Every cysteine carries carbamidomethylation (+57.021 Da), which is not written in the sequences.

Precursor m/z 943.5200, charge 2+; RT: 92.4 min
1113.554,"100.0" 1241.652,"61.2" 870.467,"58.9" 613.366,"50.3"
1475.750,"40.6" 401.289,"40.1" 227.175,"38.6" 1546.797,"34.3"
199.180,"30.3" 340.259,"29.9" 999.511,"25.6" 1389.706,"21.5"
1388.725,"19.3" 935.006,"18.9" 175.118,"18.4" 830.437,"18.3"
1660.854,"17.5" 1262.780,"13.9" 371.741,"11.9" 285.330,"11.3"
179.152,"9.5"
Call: LLLASFKNEGAEPDLIR 99%
Modified residues: none; Elemental formula: C85H140N22O26; Precursor mass error: -2.9 ppm; Bond coverage: 11 of 16; Protein: Syntaxin-8 (STX8, Q9UNK0); Position in protein: 92-108; Measured neutral mass: 1885.025 Da
Ion assignments: 175.118 [y1], 199.180 [a2], 227.175 [b2], 340.259 [b3], 401.289 [y3], 613.366 [y5], 830.437 [y15(2+)], 870.467 [y8], 935.006 [p-NH3(2+)], 999.511 [y9], 1113.554 [y10], 1241.652 [y11], 1388.725 [y12], 1475.750 [y13], 1546.797 [y14]

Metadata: Biological source: Homo sapiens. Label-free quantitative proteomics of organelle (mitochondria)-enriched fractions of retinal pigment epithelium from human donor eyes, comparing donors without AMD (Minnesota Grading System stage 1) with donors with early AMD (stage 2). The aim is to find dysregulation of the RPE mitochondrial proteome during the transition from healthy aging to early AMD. The sample: material: retinal pigment epithelium, organelle-enriched fraction; clinical group: no AMD (Minnesota Grading System stage 1). Peptides were produced with trypsin as the protease. The instrument used was Orbitrap Fusion Lumos.